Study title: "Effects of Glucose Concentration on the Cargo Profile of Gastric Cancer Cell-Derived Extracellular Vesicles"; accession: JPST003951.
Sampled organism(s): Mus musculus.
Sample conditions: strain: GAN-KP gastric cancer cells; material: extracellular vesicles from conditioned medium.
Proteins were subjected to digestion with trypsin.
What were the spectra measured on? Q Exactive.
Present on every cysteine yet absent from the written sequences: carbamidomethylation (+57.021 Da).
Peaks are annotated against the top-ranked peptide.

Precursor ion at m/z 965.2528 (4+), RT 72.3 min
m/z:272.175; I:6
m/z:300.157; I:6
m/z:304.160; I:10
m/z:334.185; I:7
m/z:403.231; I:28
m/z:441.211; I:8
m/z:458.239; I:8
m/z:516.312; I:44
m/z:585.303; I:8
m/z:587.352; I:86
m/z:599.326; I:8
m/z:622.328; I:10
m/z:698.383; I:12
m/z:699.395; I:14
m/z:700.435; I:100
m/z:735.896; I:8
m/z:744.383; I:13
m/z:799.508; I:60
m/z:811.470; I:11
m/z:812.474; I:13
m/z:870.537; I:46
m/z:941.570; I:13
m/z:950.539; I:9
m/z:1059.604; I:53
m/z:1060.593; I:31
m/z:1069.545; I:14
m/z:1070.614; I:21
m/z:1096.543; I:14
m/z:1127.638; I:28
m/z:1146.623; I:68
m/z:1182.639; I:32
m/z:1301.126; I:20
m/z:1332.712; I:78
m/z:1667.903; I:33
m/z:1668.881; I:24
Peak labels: 304.160 = y2, 403.231 = y3, 516.312 = y4, 587.352 = y5, 700.435 = y6, 799.508 = y7, 870.537 = y8, 941.570 = y9, 1070.614 = y10, 1127.638 = y11, 1667.903 = y16, 1069.545 = b9, 1182.639 = b10, 1301.126 = b23-NH3(2+), 334.185 = internal PHV, 458.239 = internal LWTG, 585.303 = internal PKPDF, 698.383 = internal PKPDFI
Proposed sequence: EIEPKPDFILWTGDDTPHVPNESLGEAAVLAIVER
Estimated probability: 90%
Monoisotopic mass: 3856.9523 Da
Cleavages seen: 13 of 34
From protein: Acid sphingomyelinase-like phosphodiesterase 3b (Smpdl3b, P58242)
Taxon: Mus musculus